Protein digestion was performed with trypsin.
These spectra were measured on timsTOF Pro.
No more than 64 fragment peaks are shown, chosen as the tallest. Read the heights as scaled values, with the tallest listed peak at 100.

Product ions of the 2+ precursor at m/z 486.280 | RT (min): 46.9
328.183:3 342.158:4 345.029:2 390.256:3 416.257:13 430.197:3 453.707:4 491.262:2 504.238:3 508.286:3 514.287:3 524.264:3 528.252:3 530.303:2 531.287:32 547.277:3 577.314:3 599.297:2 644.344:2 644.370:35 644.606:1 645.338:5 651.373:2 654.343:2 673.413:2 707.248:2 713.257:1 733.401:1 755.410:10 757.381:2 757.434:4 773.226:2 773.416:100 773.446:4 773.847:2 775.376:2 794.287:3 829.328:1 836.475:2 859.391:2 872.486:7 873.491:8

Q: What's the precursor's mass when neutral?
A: Multiplying (m/z − 1.00728) by 2 gives a neutral mass of 970.545 Da.

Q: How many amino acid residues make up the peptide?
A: The peptide has 9 residues.

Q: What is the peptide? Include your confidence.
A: VVEIDALGR
Estimated probability: 99%
Close rivals: none in contention

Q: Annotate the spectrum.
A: y7 773.42, y6 644.37, y5 531.29, y4 416.26, y7-H2O 755.41, y8 872.49, b3 328.18

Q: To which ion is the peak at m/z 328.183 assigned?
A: The ion at m/z 328.183 is b3, corresponding to the first 3 residues (VVE), charge 1+.